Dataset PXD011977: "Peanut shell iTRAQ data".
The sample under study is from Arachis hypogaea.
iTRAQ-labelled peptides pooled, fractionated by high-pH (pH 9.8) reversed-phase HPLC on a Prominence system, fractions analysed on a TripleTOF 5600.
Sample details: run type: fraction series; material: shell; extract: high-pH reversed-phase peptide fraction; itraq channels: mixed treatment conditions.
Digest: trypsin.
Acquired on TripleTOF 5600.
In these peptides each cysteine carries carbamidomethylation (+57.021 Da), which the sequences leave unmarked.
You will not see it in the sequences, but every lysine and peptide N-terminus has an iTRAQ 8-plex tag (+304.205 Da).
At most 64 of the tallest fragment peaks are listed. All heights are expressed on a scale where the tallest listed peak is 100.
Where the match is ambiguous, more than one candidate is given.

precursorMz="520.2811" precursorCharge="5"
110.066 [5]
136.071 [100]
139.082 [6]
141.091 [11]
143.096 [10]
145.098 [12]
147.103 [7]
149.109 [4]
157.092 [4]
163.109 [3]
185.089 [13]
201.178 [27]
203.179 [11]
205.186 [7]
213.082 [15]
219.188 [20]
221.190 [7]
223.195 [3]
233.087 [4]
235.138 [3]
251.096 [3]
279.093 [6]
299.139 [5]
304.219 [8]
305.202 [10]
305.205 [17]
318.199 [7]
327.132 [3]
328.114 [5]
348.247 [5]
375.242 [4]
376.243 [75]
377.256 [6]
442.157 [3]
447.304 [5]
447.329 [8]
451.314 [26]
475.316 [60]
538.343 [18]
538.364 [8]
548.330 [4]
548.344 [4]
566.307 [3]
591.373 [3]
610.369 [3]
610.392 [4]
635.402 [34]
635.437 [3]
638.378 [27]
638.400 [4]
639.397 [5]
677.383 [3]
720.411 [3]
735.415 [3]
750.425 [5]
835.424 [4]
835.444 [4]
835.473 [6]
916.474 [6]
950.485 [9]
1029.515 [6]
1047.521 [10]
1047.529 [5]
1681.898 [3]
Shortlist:
#1 AVYYDPDTGKEDPSK (prob. 99%)
Mods: only the fixed ones
Monoisotopic mass: 2596.3789 Da
Precursor error: -3.8 ppm
Explained intensity: 41%
Precursor neutral mass: 2596.369 Da
Order not shown by the fragments: Y4-D5, P6-D7, T8-E11
Fragment annotation: 318.199: y3²⁺, 348.247: a1, 376.243: b1, 442.157: internal YYD, 447.329: a2, 451.314: y1, 475.316: b2, 538.343: y2, 591.373: internal TGK, 610.392: a3, 635.402: y3, 638.378: b3, 720.411: internal TGKE, 735.415: y8²⁺, 750.425: y4, 916.474: b5, 1681.898: y10